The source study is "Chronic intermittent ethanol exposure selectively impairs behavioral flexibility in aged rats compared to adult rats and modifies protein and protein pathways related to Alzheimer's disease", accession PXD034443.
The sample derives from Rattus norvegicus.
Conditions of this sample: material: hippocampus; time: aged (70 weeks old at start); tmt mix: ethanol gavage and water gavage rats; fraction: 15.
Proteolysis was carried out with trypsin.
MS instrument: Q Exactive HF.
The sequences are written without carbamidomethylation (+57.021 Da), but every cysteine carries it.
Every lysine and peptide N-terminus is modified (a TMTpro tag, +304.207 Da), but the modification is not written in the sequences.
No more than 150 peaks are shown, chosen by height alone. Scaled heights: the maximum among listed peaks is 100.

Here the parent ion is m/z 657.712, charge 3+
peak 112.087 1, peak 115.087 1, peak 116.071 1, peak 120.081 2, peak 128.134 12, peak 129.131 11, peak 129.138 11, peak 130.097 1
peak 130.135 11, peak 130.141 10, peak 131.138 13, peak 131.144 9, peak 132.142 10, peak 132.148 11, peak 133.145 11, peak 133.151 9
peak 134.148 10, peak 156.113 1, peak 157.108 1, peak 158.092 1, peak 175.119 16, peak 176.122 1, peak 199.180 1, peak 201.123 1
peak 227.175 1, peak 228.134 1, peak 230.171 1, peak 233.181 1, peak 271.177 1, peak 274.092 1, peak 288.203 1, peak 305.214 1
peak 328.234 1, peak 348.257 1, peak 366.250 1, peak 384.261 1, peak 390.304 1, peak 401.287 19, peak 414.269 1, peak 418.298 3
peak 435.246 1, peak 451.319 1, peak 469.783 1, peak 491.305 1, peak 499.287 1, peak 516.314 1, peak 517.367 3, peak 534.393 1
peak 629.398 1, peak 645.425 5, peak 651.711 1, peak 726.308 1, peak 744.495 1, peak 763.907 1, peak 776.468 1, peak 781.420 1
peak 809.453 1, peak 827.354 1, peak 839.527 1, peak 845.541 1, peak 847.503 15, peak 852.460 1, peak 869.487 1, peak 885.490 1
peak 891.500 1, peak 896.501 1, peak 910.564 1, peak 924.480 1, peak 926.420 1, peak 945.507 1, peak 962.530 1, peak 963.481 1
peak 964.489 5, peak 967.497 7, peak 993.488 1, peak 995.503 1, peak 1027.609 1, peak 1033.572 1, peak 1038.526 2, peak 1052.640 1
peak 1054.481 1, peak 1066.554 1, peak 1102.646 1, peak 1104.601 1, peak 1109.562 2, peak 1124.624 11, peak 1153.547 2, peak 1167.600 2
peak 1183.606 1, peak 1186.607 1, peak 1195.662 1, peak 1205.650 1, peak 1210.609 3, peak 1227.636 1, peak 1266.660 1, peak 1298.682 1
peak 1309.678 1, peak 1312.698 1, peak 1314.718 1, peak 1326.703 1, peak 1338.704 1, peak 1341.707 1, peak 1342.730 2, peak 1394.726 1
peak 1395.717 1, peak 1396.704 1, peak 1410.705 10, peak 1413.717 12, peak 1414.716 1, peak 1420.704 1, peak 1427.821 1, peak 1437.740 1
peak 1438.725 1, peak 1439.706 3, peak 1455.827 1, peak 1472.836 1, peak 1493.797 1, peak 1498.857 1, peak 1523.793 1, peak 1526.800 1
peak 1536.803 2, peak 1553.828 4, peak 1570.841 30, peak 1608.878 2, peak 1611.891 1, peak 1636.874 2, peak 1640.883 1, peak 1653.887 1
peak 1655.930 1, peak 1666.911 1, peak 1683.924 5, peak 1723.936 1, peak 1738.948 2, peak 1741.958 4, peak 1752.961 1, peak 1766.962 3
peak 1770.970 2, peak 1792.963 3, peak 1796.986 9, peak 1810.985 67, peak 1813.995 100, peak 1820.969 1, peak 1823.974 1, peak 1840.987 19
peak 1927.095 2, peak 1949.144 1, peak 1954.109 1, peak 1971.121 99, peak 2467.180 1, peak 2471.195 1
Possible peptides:
* IVQVTAADAFLDLIR with a sodium ion in place of a proton (+21.982 Da) (unlocalised) - 90%
Protein match: Excitatory amino acid transporter 1 (Slc1a3, P24942)
Position in protein: 161-175
Taxon: Rattus norvegicus
Peak annotations: 112.087 imm. R-NH3; 120.081 imm. F; 128.134 reporter ion; 129.131 reporter ion; 129.138 reporter ion; 130.135 reporter ion; 130.141 reporter ion; 131.138 reporter ion; 131.144 reporter ion; 132.142 reporter ion; 132.148 reporter ion; 133.145 reporter ion; 133.151 reporter ion; 134.148 reporter ion; 157.108 y1-H2O; 158.092 y1-NH3; 175.119 y1; 176.122 y1 M+1; 271.177 y2-NH3; 288.203 y2; 305.214 cleaved tag; 384.261 y3-NH3; 390.304 a1; 401.287 y3; 418.298 b1; 499.287 y4-NH3; 516.314 y4; 517.367 b2; 629.398 y5; 645.425 b3; 651.711 precursor-H2O^3; 744.495 b4; 776.468 y6; 845.541 b5; 847.503 y7; 1038.526 y9-NH3; 1109.562 y10-NH3; 1124.624 b8; 1195.662 b9; 1210.609 y11-NH3; 1227.636 y11; 1309.678 y12-NH3; 1326.703 y12; 1342.730 b10; 1437.740 y13-NH3; 1536.803 y14-NH3; 1553.828 y14; 1570.841 b12; 1655.930 a13; 1666.911 b13-NH3; 1683.924 b13; 1971.121 precursor